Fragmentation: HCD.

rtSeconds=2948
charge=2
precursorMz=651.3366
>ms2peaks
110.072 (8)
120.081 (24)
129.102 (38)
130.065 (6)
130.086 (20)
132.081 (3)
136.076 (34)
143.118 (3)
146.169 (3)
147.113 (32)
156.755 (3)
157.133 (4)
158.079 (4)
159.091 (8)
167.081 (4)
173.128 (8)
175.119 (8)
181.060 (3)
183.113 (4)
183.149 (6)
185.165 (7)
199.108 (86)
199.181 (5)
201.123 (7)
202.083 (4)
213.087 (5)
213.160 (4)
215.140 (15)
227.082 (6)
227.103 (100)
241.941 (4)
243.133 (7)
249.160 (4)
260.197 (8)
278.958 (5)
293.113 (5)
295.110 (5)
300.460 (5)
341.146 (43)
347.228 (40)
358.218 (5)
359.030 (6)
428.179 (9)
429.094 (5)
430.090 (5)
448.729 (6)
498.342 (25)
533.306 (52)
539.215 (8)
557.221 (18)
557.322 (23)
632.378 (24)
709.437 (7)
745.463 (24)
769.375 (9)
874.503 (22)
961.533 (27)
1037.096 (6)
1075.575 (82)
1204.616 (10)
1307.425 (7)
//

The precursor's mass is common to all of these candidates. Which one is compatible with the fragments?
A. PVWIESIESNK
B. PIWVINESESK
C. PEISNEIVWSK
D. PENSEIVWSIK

Answer: D (PENSEIVWSIK). Tally of matched b and y ions: 2 for A, 2 for B, 5 for C and 15 for D.

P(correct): 0.90
Interpreted peaks:
ion	m/z
b(2)	227.103
a(2)	199.108
y(9)	1075.575
y(4)	533.306
b(3)	341.146
y(3)	347.228
y(1)-H2O	129.102
y(1)	147.113
y(8)	961.533
y(5)	632.378
y(6)	745.463
y(7)	874.503
y(1)-NH3	130.086
b(5)	557.221
int EI-CO	215.140
y(10)	1204.616
b(4)	428.179
b(7)	769.375
y(2)	260.197
int SI-CO	173.128
imm W	159.091
b(5)-H2O	539.215
int SI	201.123
int EI	243.133
int IV-CO	185.165
int SI-H2O	183.113
int IV	213.160
int NS	202.083